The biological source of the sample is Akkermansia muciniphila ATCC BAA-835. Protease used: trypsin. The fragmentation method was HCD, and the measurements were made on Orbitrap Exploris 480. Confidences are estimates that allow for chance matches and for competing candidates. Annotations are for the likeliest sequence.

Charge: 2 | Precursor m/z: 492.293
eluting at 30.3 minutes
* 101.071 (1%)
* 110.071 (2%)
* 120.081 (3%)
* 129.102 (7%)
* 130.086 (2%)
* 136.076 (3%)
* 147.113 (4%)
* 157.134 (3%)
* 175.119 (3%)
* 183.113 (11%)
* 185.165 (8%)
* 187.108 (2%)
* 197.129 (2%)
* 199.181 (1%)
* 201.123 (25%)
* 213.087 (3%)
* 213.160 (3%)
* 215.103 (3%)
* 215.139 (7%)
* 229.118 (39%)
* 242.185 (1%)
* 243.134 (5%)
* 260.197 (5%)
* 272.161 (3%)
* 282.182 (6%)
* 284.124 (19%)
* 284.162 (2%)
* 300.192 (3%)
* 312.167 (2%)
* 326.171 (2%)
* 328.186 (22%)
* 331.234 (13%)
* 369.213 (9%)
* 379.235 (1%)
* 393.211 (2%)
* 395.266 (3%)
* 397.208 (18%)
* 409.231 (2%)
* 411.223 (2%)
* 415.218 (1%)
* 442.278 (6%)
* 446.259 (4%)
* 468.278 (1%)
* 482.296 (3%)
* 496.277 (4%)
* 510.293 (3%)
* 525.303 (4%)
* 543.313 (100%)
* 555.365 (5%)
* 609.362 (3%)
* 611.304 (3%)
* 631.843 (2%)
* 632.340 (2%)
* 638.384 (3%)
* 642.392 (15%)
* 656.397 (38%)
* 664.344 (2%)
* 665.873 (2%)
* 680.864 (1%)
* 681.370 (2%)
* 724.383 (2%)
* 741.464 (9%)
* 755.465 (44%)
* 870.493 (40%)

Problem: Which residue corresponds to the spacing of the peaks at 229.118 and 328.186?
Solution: Subtraction gives 99.068, which matches the residue mass of valine (V) (99.068).

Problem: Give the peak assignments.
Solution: 147.113 [y1 +K], 260.197 [y2 +L], 331.234 [y3 +A], 446.259 [y4 +D], 543.313 [y5 +P], 272.161 [y5^2], 656.397 [y6 +L], 755.465 [y7 +V], 870.493 [y8 +D], 229.118 [b2 +LD], 328.186 [b3 +V], 724.383 [b7], 129.102 [y1-18], 130.086 [y1-17], 242.185 [y2-18], 525.303 [y5-18], 638.384 [y6-18], 201.123 [a2], 300.192 [a3], 185.165 [int(VL-28)], 187.108 [int(DV-28)], 213.087 [int(PD)], 213.160 [int(VL)], 215.103 [int(DV)], 284.124 [int(PDA)], 326.171 [int(LPD)], 397.208 [int(LPDA)]

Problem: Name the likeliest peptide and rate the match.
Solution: LDVLPDALK
Chance of being right: 0.99

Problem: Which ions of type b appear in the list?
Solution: b2, b3 and b7.

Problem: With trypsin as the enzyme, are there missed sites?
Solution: None.

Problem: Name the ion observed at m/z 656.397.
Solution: Identity of m/z 656.397: y6 - the last 6 residues (LPDALK), charge 1+.